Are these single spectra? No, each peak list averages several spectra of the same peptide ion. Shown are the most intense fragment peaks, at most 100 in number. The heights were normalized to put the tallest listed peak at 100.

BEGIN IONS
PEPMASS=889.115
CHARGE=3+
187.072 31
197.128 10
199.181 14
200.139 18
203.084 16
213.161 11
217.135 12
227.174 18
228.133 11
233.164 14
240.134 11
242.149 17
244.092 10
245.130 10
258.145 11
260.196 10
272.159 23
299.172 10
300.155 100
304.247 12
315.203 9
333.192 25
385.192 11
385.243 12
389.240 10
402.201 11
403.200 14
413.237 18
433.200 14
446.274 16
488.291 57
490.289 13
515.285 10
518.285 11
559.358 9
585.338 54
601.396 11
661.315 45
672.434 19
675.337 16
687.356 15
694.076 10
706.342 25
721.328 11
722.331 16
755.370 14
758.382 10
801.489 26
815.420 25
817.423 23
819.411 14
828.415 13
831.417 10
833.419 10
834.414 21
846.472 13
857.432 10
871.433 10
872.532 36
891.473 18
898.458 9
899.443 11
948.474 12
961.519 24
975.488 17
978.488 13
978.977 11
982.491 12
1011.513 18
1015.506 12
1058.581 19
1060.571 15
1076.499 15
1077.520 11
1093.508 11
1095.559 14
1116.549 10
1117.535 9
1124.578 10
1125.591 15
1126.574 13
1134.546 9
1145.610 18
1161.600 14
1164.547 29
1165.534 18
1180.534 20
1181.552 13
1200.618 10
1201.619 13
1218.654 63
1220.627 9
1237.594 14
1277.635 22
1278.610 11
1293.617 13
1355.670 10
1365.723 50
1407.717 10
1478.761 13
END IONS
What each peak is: [(203.084, "b2"), (258.145, "y2-18"), (389.240, "y3"), (518.285, "y4"), (706.342, "y6"), (819.411, "y7"), (948.474, "y8"), (1077.520, "y9"), (1164.547, "y10"), (1165.534, "y10 M+1"), (1277.635, "y11")]
Peptide: AMLQDI[+15.9949]ATLTGGTVISEEIGMELEK
Assignment confidence: 0.90
Runners-up: none in contention
Modified residues: oxidation on I6
Formula: C113H193N27O42S2
Source protein: Chaperonin GroEL (groEL, P0A6F5)
Position in protein: 287-311
Residues the ladder does not order: A1-M2, L3-V14, G20-M21, L23-K25

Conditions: The sample material stems from Escherichia coli. Peptide fragmentation: HCD.